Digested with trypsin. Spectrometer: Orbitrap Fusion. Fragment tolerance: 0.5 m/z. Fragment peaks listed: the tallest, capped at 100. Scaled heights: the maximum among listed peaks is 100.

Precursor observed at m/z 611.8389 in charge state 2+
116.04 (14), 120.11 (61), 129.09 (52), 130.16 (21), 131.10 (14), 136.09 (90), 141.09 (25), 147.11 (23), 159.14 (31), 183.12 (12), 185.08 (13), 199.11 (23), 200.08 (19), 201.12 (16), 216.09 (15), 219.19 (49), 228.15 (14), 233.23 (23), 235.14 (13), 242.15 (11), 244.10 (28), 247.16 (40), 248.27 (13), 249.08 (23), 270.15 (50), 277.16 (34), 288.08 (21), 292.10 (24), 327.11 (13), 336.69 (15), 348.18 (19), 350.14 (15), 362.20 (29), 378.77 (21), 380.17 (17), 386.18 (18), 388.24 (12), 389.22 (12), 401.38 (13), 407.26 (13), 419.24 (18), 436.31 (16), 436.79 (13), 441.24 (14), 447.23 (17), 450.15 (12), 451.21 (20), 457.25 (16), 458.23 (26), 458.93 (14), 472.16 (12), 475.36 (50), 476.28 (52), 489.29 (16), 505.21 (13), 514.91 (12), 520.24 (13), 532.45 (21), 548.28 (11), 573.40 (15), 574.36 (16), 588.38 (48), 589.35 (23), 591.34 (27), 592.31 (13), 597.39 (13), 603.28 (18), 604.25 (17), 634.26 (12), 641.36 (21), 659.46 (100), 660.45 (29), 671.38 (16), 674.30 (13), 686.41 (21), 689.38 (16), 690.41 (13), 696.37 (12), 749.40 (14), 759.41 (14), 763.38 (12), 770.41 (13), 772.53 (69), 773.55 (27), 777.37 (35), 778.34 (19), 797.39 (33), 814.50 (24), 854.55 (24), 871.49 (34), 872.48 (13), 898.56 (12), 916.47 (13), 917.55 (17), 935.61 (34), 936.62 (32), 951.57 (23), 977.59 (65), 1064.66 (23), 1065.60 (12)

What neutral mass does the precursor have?
1221.663 Da, calculated as (m/z − 1.00728) × 2.

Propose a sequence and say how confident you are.
ASEYLALLNTK
Probability correct: 99%

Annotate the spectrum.
147.11 y1 | 362.20 y3 | 475.36 y4 | 588.38 y5 | 659.46 y6 | 772.53 y7 | 935.61 y8 | 1064.66 y9 | 159.14 b2 | 288.08 b3 | 451.21 b4 | 129.09 y1-H2O | 917.55 y8-H2O | 141.09 b2-H2O | 270.15 b3-H2O | 136.09 Y immonium | 589.35 y5 isotope | 660.45 y6 isotope | 773.55 y7 isotope | 1065.60 y9 isotope

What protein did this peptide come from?
SMC domain protein (Nmar_1245, A9A1G2), residues 556 to 566.